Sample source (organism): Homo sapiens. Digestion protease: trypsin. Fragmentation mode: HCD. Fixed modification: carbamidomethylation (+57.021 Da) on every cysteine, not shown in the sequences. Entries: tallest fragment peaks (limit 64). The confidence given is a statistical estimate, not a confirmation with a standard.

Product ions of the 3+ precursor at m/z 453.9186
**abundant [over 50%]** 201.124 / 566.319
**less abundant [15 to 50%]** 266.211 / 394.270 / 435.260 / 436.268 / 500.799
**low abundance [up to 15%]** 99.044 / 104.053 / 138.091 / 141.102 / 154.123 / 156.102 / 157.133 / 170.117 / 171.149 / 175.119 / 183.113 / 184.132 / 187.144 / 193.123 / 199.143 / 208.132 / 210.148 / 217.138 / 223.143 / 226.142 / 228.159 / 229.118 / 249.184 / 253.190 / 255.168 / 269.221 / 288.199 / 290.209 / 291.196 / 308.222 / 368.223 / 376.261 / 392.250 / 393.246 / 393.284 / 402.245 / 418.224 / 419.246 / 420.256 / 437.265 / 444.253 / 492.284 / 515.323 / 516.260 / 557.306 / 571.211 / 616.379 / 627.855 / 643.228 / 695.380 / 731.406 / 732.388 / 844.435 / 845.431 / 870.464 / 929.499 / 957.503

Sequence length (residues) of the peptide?
11 amino acid residues.

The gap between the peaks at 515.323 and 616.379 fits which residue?
The spacing comes out at 101.056. That corresponds to threonine (T), residue mass 101.048.

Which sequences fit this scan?
DLMLRDTLNIR
Confidence in the match: 99%

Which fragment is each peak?
imm. M 104.053, y1 175.119, a2 201.124, b2 229.118, y2 288.199, y3 402.245, y7++ 444.253, y8-NH3++ 492.284, y8++ 500.799, y4 515.323, internal MLRD 516.260, y9-H2O++ 557.306, y9++ 566.319, y5 616.379, y6 731.406, b7 845.431